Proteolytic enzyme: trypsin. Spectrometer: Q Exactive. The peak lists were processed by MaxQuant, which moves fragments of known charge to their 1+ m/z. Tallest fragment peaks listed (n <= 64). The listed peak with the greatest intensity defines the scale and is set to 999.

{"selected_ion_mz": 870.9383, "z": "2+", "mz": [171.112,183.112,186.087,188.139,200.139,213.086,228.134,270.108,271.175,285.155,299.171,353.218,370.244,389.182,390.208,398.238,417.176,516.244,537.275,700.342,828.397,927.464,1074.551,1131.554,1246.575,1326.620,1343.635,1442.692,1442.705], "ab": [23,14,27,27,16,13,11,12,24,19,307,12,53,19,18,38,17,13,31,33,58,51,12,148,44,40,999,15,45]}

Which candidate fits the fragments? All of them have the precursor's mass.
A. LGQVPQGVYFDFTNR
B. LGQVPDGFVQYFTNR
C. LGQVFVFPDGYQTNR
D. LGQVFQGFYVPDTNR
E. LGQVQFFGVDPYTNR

Selected: B, LGQVPDGFVQYFTNR.

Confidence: 0.99
Peak labels:
ion	m/z
y_11	1343.64
b_3	299.17
y_9	1131.55
y_6	828.40
a_4	370.24
y_7	927.46
y_12	1442.71
y_10	1246.58
b_4	398.24
y_5	700.34
y_4	537.28
int. GQ	186.09
a_3	271.18
b_2	171.11
int. GQV	285.16
y_3	390.21
int. PDGF	417.18
int. QV-CO	200.14
int. PDGFV	516.24
int. PD	213.09
int. PDG	270.11
int. QV	228.13